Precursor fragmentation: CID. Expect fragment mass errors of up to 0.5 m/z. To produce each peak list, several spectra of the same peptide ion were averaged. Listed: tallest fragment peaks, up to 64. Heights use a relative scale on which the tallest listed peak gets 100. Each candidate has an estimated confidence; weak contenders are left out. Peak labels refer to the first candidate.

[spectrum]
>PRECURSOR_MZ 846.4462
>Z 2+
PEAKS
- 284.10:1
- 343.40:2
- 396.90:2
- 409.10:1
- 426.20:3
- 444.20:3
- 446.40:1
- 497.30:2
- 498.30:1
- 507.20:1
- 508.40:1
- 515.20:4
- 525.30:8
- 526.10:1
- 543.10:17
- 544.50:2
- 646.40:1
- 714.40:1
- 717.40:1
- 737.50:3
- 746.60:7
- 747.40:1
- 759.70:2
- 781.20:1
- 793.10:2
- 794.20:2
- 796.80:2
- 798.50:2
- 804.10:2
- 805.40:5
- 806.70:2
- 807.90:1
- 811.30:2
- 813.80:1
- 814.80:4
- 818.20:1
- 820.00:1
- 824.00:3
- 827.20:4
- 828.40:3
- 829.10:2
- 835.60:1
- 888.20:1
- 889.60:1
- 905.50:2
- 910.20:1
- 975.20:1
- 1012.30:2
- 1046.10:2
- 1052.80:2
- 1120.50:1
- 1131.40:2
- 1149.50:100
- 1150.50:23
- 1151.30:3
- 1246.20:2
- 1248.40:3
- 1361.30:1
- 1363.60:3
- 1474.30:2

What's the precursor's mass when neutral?
A neutral mass of 1690.878 Da follows from (m/z − 1.00728) × 2.

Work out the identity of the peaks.
905.50 y9+, 1149.50 y11+ +PF, 1248.40 y12+ +V, 1363.60 y13+ +D, 746.60 y14++ +Q, 543.10 b5+, 426.20 b4-H2O+, 525.30 b5-H2O+, 515.20 a5+, 1150.50 y11+ isotope

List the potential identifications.
* SIQDVPFTSATVDIAK (99%)

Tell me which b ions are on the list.
b5.

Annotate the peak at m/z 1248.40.
The peak at m/z 1248.40 is assigned to y12+, which represents the last 12 residues (VPFTSATVDIAK), charge 1+.